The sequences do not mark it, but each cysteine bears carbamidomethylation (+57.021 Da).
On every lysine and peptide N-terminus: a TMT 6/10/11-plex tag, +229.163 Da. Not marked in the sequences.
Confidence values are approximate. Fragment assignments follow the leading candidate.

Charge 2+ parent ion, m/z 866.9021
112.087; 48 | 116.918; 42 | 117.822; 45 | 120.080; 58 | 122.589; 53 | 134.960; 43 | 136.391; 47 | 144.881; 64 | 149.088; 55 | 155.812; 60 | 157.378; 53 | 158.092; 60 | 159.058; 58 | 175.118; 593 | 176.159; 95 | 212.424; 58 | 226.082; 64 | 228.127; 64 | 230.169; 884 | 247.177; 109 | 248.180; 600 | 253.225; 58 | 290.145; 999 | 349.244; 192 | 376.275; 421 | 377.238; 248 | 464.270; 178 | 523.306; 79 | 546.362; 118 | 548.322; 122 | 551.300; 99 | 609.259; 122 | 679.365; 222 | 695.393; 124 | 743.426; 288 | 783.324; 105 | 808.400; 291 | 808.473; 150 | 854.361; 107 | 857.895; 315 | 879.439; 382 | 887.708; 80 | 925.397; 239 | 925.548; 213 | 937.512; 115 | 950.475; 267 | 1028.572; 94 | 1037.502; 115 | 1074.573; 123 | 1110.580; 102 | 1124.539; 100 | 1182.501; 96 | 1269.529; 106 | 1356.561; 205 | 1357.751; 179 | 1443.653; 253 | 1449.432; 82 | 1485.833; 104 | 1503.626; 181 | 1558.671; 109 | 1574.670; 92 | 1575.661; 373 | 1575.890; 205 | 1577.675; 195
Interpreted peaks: 175.118 [y1], 290.145 [y2], 609.259 [y5], 783.324 [y7], 854.361 [y8], 925.397 [y9], 1182.501 [y11], 1269.529 [y12], 1356.561 [y13], 377.238 [b1], 464.270 [b2], 551.300 [b3], 679.365 [b4], 808.400 [b5], 879.439 [b6], 950.475 [b7], 1037.502 [b8], 1124.539 [b9], 1443.653 [b12], 1558.671 [b13], 158.092 [y1-NH3], 349.244 [a1], 523.306 [a3], 857.895 [parent-H2O^2+], 112.087 [immonium R-NH3], 120.080 [immonium F], 230.169 [whole tag]
Sequences that fit:
* FSSQEAASSFGDDR [0.99]
PTMs: only the fixed ones
Elemental formula: C70[13C]4H110N19[15N]O28
Error: -0.4 ppm
Bonds covered: 11 of 13
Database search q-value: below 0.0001
Protein: Propionyl-CoA carboxylase alpha chain, mitochondrial (PCCA, A0ABI7WMW2)
Protein positions: 273-286
Protein's organism: Felis catus
Neutral mass: 1731.790 Da
Residues the ladder does not order: F10-D12

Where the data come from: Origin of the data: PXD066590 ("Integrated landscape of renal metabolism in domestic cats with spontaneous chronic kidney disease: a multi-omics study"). This sample is of Felis catus origin. Experimental condition: material: kidney cortex. Enzyme: trypsin. The mass spectrometer used for acquisition was Orbitrap Fusion Lumos.